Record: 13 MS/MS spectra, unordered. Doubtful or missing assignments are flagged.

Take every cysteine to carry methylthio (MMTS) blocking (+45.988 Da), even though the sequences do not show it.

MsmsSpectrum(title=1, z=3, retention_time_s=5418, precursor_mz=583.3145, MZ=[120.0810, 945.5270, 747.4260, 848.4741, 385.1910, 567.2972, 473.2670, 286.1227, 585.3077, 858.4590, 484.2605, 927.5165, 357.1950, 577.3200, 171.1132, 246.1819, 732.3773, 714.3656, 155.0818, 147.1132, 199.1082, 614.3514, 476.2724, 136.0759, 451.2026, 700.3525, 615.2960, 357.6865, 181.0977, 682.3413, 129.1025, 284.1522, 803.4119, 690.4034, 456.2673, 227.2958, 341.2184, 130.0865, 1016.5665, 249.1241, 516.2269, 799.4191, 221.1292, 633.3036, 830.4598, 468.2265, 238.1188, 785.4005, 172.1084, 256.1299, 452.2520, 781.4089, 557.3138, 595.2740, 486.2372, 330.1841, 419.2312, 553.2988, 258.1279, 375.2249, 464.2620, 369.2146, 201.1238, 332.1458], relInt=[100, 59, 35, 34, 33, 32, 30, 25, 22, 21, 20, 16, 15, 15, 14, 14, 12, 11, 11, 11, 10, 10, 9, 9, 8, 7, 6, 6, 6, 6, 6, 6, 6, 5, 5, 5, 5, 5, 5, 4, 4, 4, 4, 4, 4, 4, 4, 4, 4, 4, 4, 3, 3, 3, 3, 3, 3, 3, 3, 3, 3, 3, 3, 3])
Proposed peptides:
* PGMVVTFAPTGLTTEVK	very strong
Marked peaks: 120.0810 imm(F); 129.1025 y1-H2O; 130.0865 y1-NH3; 147.1132 y1; 155.0818 b2; 171.1132 internal GL; 181.0977 internal PT-H2O; 199.1082 internal PT; 201.1238 internal VT; 221.1292 internal TF-CO; 238.1188 internal PTG-H2O; 246.1819 y2; 249.1241 internal TF; 256.1299 internal PTG; 258.1279 a3; 286.1227 b3; 330.1841 internal MVV; 332.1458 internal TTE; 357.1950 a4; 369.2146 internal PTGL; 375.2249 y3; 385.1910 b4; 419.2312 internal VTFA; 456.2673 a5; 464.2620 y9-H2O^2+; 473.2670 y9^2+; 476.2724 y4; 484.2605 b5; 557.3138 a6; 567.2972 b6-H2O; 577.3200 y5; 585.3077 b6; 690.4034 y6; 714.3656 b7-H2O; 732.3773 b7; 747.4260 y7; 785.4005 b8-H2O; 803.4119 b8; 830.4598 y8-H2O; 848.4741 y8; 927.5165 y9-H2O; 945.5270 y9; 1016.5665 y10

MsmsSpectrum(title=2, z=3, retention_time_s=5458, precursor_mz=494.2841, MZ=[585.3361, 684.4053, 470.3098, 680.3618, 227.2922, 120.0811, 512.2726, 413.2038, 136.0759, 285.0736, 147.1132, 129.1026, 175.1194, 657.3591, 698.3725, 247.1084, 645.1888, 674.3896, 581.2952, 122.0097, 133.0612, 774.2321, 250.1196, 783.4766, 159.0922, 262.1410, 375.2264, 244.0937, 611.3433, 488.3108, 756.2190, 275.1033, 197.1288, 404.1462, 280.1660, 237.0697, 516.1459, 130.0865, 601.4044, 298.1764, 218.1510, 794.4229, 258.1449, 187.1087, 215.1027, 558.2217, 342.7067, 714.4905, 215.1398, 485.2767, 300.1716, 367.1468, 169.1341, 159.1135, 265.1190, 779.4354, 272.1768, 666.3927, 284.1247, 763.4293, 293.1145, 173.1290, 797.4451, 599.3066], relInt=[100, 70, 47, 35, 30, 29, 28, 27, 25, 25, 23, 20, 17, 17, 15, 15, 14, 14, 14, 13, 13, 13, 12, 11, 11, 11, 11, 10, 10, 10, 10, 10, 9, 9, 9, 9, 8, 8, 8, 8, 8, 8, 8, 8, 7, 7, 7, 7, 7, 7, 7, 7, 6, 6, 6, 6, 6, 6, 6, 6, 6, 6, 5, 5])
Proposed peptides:
* VPTVDVSVVDLT[Dehydrated]VR	moderate
Marked peaks: 159.1135 internal VS-CO; 169.1341 a2; 175.1194 y1; 187.1087 internal VS; 197.1288 b2; 215.1027 internal VD; 280.1660 b3-H2O; 298.1764 b3; 342.7067 y6^2+; 413.2038 internal PTVD; 470.3098 y4; 512.2726 b5; 585.3361 y5; 599.3066 internal PTVDVS; 611.3433 b6; 666.3927 y6-H2O; 680.3618 b7-H2O; 684.4053 y6; 698.3725 b7; 779.4354 b8-H2O; 783.4766 y7; 797.4451 b8

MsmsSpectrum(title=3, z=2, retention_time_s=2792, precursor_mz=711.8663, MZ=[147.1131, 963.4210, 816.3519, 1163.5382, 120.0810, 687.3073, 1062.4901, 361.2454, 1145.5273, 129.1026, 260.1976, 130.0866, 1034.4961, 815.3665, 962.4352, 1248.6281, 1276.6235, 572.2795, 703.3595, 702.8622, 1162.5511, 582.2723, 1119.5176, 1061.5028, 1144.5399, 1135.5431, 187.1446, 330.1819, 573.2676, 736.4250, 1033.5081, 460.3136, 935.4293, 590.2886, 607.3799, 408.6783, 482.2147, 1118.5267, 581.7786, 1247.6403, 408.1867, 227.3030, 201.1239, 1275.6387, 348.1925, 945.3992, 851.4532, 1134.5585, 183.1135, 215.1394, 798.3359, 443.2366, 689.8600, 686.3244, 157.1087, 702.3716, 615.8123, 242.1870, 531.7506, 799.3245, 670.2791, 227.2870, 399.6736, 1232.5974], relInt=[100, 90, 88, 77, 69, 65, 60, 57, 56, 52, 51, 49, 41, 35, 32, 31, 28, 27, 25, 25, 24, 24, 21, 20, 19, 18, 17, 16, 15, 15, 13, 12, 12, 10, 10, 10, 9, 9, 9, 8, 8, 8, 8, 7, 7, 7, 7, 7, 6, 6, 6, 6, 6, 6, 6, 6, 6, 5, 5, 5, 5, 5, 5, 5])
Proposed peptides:
* RTNAEN[Deamidated]EFVTIK	very strong
Marked peaks: 120.0810 imm(F); 129.1026 y1-H2O; 130.0866 y1-NH3; 147.1131 y1; 183.1135 internal VT-H2O; 187.1446 internal TI-CO; 201.1239 internal VT; 215.1394 internal TI; 242.1870 y2-H2O; 260.1976 y2; 330.1819 internal FVT-H2O; 348.1925 internal FVT; 361.2454 y3; 399.6736 b7-H2O^2+; 408.6783 b7^2+; 443.2366 b4; 460.3136 y4; 482.2147 b8^2+; 531.7506 b9^2+; 572.2795 b5; 573.2676 b10-H2O^2+; 582.2723 b10^2+; 607.3799 y5; 670.2791 b6-NH3; 687.3073 b6; 702.8622 precursor-H2O^2+; 703.3595 precursor-NH3^2+; 736.4250 y6; 798.3359 b7-H2O; 799.3245 b7-NH3; 816.3519 b7; 851.4532 y7; 935.4293 a8; 945.3992 b8-H2O; 963.4210 b8; 1034.4961 a9; 1062.4901 b9; 1135.5431 a10; 1145.5273 b10-H2O; 1163.5382 b10; 1248.6281 a11; 1276.6235 b11

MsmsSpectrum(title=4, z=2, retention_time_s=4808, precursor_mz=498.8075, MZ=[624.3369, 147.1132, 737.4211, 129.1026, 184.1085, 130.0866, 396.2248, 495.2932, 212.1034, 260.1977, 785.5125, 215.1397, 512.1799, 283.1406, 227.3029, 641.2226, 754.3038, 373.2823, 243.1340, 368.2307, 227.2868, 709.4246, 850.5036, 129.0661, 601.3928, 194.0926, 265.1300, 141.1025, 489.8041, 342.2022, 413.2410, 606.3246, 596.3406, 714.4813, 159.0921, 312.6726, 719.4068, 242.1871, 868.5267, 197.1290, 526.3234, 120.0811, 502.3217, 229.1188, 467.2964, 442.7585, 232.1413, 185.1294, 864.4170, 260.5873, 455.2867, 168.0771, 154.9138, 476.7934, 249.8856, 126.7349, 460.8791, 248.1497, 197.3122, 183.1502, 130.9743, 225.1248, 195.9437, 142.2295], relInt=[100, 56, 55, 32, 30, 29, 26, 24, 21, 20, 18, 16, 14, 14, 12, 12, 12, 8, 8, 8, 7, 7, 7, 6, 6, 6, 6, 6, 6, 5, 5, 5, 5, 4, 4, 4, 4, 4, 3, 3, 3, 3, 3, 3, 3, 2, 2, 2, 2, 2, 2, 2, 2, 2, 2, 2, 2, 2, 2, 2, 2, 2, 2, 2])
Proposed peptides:
* QT[Dehydrated]ALVELLK	strong
Marked peaks: 129.1026 y1-H2O; 130.0866 y1-NH3; 147.1132 y1; 184.1085 a2; 185.1294 internal AL; 194.0926 b2-H2O; 212.1034 b2; 215.1397 internal EL-CO; 225.1248 internal EL-H2O; 229.1188 internal VE; 242.1871 y2-H2O; 243.1340 internal EL; 260.1977 y2; 265.1300 b3-H2O; 283.1406 b3; 342.2022 internal LVE; 368.2307 a4; 373.2823 y3; 396.2248 b4; 413.2410 internal ALVE; 455.2867 internal LVEL; 467.2964 a5; 489.8041 precursor-H2O^2+; 495.2932 b5; 502.3217 y4; 596.3406 a6; 601.3928 y5; 606.3246 b6-H2O; 624.3369 b6; 709.4246 a7; 714.4813 y6; 719.4068 b7-H2O; 737.4211 b7; 785.5125 y7; 850.5036 b8

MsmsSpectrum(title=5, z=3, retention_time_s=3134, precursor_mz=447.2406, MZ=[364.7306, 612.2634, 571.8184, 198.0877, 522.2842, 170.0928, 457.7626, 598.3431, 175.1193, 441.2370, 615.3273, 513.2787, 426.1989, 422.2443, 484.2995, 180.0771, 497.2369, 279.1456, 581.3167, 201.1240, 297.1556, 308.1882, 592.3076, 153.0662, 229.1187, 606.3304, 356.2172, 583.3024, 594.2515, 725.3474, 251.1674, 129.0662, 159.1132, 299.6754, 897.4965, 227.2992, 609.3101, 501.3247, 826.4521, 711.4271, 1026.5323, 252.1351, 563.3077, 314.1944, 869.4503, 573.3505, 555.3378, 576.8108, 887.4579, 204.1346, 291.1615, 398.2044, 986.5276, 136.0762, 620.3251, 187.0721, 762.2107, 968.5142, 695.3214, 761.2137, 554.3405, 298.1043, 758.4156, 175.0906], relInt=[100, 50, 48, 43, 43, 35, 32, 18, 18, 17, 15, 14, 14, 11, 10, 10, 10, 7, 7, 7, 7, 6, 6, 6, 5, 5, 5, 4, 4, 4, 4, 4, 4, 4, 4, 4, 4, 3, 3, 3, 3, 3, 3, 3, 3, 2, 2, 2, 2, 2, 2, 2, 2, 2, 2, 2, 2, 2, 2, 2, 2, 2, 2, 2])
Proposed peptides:
* QS[Dehydrated]VEADINGLRR	strong
Marked peaks: 170.0928 a2; 175.1193 y1; 180.0771 b2-H2O; 187.0721 internal AD; 198.0877 b2; 201.1240 internal VE-CO; 229.1187 internal VE; 251.1674 y4^2+; 279.1456 b3-H2O; 297.1556 b3; 299.6754 y5-NH3^2+; 308.1882 y5^2+; 314.1944 y2-NH3; 356.2172 y6-NH3^2+; 364.7306 y6^2+; 398.2044 a4; 422.2443 y7^2+; 426.1989 b4; 441.2370 precursor-H2O^3+; 457.7626 y8^2+; 484.2995 y4-NH3; 497.2369 b5; 501.3247 y4; 513.2787 y9-H2O^2+; 522.2842 y9^2+; 563.3077 y10-NH3^2+; 571.8184 y10^2+; 583.3024 b11^2+; 594.2515 b6-H2O; 598.3431 y5-NH3; 606.3304 y11^2+; 612.2634 b6; 711.4271 y6-NH3; 725.3474 b7; 826.4521 y7-NH3; 897.4965 y8-NH3; 1026.5323 y9-NH3

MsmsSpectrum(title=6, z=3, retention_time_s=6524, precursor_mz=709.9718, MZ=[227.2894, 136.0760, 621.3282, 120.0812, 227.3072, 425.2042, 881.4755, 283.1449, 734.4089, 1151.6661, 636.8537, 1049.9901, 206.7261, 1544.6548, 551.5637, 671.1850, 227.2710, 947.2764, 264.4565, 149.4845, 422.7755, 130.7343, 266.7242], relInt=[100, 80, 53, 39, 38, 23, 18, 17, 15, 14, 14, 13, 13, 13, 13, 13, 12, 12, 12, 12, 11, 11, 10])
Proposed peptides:
* DSTQCAPN[Deamidated]GYYFIPVYDK	weak
Marked peaks: 120.0812 imm(F); 136.0760 imm(Y); 425.2042 y3; 621.3282 y5; 734.4089 y6; 881.4755 y7

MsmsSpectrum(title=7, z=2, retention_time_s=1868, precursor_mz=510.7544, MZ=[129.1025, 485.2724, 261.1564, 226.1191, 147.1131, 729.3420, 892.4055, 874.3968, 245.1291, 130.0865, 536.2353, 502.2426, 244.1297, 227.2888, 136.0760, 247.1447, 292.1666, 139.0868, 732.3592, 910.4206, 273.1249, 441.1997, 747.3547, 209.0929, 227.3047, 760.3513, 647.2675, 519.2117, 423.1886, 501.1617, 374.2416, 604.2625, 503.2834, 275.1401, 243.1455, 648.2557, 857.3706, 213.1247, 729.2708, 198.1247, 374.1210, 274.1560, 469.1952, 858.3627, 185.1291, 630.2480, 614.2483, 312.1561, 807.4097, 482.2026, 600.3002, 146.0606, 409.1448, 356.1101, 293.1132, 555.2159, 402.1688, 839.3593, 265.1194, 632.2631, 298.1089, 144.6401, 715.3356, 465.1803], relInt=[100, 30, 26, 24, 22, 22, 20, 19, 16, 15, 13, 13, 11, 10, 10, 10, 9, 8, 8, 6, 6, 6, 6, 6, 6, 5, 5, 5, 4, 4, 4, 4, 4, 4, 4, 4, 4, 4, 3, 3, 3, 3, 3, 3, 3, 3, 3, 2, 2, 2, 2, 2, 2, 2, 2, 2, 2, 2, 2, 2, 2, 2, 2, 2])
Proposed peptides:
* KYEDE[Dehydrated]INK	weak
* KYED[Dehydrated]EINK	weak
* KYE[Dehydrated]DEINK	very weak
The doubt is over which residue is modified.
Marked peaks under the best match: 129.1025 y1-H2O; 130.0865 y1-NH3; 136.0760 imm(Y); 147.1131 y1; 243.1455 y2-H2O; 244.1297 y2-NH3; 261.1564 y2; 265.1194 internal YE-CO; 274.1560 b2-H2O; 275.1401 b2-NH3; 292.1666 b2; 293.1132 internal YE; 356.1101 internal EDE[Dehydrated]; 374.2416 y3; 469.1952 internal EDE[Dehydrated]I; 485.2724 y4; 502.2426 precursor-NH3^2+; 519.2117 b4-NH3; 536.2353 b4; 600.3002 y5; 630.2480 b5-NH3; 647.2675 b5; 729.3420 y6; 732.3592 a6; 760.3513 b6; 857.3706 b7-NH3; 874.3968 b7; 892.4055 y7

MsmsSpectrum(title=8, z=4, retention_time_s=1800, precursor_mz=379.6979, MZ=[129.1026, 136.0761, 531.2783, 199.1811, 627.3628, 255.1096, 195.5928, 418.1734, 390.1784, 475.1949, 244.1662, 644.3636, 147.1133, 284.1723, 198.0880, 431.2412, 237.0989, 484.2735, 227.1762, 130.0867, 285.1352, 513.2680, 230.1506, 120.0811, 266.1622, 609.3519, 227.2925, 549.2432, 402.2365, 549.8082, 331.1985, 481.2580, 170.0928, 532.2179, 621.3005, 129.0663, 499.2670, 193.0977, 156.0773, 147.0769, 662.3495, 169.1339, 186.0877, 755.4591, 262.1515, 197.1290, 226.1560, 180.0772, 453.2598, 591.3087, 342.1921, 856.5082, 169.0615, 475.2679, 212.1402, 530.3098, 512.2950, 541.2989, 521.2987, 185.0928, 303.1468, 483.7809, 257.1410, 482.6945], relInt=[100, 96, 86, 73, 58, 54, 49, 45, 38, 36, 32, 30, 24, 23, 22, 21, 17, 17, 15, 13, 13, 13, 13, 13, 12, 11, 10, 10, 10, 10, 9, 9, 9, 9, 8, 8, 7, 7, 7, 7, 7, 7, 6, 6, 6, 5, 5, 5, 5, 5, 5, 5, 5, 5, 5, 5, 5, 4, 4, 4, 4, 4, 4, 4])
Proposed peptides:
* QS[Dehydrated]GYGGQTKPVFHK	strong
Marked peaks: 120.0811 imm(F); 129.1026 y1-H2O; 130.0867 y1-NH3; 136.0761 imm(Y); 147.1133 y1; 169.1339 internal PV-CO; 170.0928 a2; 180.0772 b2-H2O; 186.0877 internal GQ; 197.1290 internal PV; 198.0880 b2; 212.1402 internal TK-H2O; 226.1560 internal KP; 230.1506 internal TK; 237.0989 b3-H2O; 255.1096 b3; 257.1410 internal FH-CO; 266.1622 y2-H2O; 284.1723 y2; 285.1352 internal FH; 390.1784 a4; 418.1734 b4; 431.2412 y3; 475.1949 b5; 481.2580 internal PVFH; 483.7809 y8-H2O^2+; 484.2735 y8-NH3^2+; 512.2950 y9-H2O^2+; 521.2987 y9^2+; 530.3098 y4; 532.2179 b6; 541.2989 y10-NH3^2+; 549.8082 y10^2+; 627.3628 y5; 755.4591 y6; 856.5082 y7

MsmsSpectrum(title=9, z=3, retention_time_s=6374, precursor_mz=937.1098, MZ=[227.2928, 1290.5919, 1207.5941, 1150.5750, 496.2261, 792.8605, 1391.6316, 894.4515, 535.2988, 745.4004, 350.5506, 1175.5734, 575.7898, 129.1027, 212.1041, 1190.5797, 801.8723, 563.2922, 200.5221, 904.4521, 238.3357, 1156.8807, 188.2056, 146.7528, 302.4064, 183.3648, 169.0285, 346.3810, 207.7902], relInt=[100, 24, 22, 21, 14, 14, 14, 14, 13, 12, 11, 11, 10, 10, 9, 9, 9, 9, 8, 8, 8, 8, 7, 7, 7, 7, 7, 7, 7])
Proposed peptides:
* HTGPGILSMANAGPNTN[Deamidated]GSQFFICTVK	strong
Marked peaks: 129.1027 y1-H2O; 212.1041 internal PN; 496.2261 y4; 535.2988 a6; 563.2922 b6; 575.7898 b12^2+; 745.4004 b8-H2O; 792.8605 y14-H2O^2+; 801.8723 y14^2+; 894.4515 b9; 1150.5750 b12; 1175.5734 y10; 1190.5797 b13-NH3; 1207.5941 b13; 1290.5919 y11; 1391.6316 y12

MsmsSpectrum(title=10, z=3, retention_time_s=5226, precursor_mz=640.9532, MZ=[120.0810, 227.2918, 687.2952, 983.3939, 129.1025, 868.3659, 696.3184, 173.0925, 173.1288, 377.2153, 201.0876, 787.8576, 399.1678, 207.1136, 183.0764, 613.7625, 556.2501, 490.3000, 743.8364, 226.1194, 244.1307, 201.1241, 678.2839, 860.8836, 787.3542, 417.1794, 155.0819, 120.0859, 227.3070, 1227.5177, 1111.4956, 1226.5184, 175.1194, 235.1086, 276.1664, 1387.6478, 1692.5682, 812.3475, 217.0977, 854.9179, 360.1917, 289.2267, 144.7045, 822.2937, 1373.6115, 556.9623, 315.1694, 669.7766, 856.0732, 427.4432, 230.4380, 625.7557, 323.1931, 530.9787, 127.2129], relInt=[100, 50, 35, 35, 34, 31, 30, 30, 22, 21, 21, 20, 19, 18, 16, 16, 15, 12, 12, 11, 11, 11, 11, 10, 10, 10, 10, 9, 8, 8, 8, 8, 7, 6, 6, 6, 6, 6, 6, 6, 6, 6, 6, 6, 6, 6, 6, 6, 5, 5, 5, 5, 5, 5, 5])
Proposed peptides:
* EAFSLFDKDGDGCITT[Formyl]K	weak
* EAFSLFDKDGDGCIT[Formyl]TK	weak
The doubt is over which residue is modified.
Marked peaks under the best match: 120.0810 imm(F); 129.1025 y1-H2O; 173.0925 a2; 173.1288 internal SL-CO; 183.0764 b2-H2O; 201.0876 b2; 201.1241 internal SL; 207.1136 internal FS-CO; 217.0977 internal FS-H2O; 235.1086 internal FS; 244.1307 internal DK; 377.2153 y3; 417.1794 b4-H2O; 490.3000 y4; 556.2501 y10^2+; 613.7625 y11^2+; 678.2839 y12-H2O^2+; 687.2952 y12^2+; 696.3184 y6; 743.8364 y13^2+; 787.3542 y14^2+; 860.8836 y15^2+; 868.3659 y8; 983.3939 y9; 1111.4956 y10; 1226.5184 y11; 1227.5177 y11 isotope; 1373.6115 y12

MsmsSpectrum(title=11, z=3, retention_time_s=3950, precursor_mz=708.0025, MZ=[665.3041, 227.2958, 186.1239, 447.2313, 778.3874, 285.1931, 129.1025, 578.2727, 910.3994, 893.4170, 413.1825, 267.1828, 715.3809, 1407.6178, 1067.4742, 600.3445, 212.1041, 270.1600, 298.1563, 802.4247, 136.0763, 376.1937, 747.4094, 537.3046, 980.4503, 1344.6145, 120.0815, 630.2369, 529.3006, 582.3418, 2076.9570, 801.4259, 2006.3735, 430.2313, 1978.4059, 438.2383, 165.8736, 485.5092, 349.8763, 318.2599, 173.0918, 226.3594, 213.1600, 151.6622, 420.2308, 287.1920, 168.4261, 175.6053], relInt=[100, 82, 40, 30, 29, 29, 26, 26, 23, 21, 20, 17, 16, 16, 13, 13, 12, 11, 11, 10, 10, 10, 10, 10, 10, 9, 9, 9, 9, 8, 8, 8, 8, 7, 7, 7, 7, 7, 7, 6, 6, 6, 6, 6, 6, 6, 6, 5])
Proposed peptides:
* GKVW[Oxidation]LDPNESSDISMANSR	moderate
Marked peaks: 186.1239 b2; 212.1041 internal PN; 267.1828 b3-H2O; 285.1931 b3; 376.1937 y3; 447.2313 y4; 578.2727 y5; 582.3418 b5-H2O; 600.3445 b5; 630.2369 internal PNESSD; 665.3041 y6; 715.3809 b6; 778.3874 y7; 893.4170 y8; 910.3994 y16-H2O^2+; 980.4503 y9; 1067.4742 y10; 1344.6145 b12; 1407.6178 y13

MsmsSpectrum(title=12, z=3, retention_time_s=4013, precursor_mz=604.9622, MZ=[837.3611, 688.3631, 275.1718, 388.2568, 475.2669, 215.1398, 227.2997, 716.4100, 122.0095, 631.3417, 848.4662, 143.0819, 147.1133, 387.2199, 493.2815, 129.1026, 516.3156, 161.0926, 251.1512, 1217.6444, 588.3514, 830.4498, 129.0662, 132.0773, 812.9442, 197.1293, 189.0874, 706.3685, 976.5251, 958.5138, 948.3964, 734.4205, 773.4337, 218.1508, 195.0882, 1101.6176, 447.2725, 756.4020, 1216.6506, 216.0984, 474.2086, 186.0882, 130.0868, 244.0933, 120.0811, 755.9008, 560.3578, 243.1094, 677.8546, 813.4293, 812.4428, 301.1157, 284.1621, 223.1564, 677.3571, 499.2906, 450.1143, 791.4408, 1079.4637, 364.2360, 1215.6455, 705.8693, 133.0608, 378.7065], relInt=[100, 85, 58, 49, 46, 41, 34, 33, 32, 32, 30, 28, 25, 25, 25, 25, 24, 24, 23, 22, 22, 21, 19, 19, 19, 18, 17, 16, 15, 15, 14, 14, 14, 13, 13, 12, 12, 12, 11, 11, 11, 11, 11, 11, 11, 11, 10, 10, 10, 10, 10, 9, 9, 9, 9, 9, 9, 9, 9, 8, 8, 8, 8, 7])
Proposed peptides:
* EILHIQGGQCGN[Deamidated]QIGAK	strong
Marked peaks: 129.0662 internal GA; 129.1026 y1-H2O; 130.0868 y1-NH3; 147.1133 y1; 186.0882 internal QG; 215.1398 a2; 216.0984 internal N[Deamidated]Q-CO; 218.1508 y2; 223.1564 internal LH-CO; 243.1094 internal QGG; 244.0933 internal N[Deamidated]Q; 251.1512 internal LH; 275.1718 y3; 301.1157 internal GN[Deamidated]Q; 364.2360 internal ILH; 387.2199 b7-H2O^2+; 388.2568 y4; 450.1143 internal QCGN[Deamidated]; 475.2669 b4-H2O; 493.2815 b4; 499.2906 y5-NH3; 516.3156 y5; 588.3514 b5-H2O; 631.3417 y6; 688.3631 y7; 716.4100 b6-H2O; 734.4205 b6; 773.4337 b7-H2O; 791.4408 b7; 830.4498 b8-H2O; 837.3611 y8; 848.4662 b8; 948.3964 y9-NH3; 958.5138 b9-H2O; 976.5251 b9; 1079.4637 y11

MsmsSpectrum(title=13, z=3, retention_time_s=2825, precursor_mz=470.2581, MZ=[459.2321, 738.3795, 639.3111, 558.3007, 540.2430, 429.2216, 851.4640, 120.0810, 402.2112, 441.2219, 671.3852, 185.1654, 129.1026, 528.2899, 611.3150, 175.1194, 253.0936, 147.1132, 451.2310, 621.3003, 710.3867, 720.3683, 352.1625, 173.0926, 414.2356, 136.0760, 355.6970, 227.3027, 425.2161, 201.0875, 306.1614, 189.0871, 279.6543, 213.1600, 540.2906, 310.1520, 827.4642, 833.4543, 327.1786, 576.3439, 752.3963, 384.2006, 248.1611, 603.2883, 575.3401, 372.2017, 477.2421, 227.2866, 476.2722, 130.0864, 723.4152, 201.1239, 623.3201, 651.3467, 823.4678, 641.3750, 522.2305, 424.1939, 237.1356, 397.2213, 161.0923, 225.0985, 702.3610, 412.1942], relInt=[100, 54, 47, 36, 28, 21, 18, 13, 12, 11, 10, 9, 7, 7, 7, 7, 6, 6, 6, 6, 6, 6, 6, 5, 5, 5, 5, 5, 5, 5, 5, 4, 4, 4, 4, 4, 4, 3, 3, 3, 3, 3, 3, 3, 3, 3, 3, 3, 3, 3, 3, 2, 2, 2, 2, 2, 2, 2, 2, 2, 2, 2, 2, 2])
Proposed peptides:
* STVHDVVLVGGST[Dehydrated]R	weak
* STVHDVVLVGGS[Dehydrated]TR	very weak
The doubt is over which residue is modified.
Marked peaks under the best match: 161.0923 a2; 175.1194 y1; 185.1654 internal VL-CO; 189.0871 b2; 201.1239 internal TV; 213.1600 internal VL; 225.0985 internal HD-CO; 237.1356 internal VH; 253.0936 internal HD; 279.6543 y6^2+; 327.1786 y3-H2O; 352.1625 internal VHD; 384.2006 y4-H2O; 397.2213 a4; 402.2112 y4; 425.2161 b4; 441.2219 y5-H2O; 451.2310 internal VHDV; 459.2321 y5; 522.2305 b5-H2O; 540.2430 b5; 540.2906 y6-H2O; 558.3007 y6; 611.3150 a6; 621.3003 b6-H2O; 639.3111 b6; 671.3852 y7; 710.3867 a7; 720.3683 b7-H2O; 738.3795 b7; 823.4678 a8; 833.4543 b8-H2O; 851.4640 b8

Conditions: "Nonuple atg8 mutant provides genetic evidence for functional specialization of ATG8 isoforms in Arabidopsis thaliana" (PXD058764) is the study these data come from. The sample was taken from Arabidopsis thaliana. The study tests whether the nine ATG8 isoforms of Arabidopsis thaliana have specialised functions, using a nonuple atg8 mutant complemented with single isoforms. Proximity labelling proteomics (TurboID fused to ATG8A or ATG8H, with TurboID alone as control) in seedlings under nitrogen starvation or control medium identifies isoform-specific interactors. Experimental condition: strain: Col-0; material: seedlings, 7-day-old; extract: streptavidin pull-down of biotinylated proteins, on-bead trypsin digest. Proteolytic enzyme: trypsin. Spectra were acquired by HCD fragmentation; the instrument was Orbitrap Exploris 480.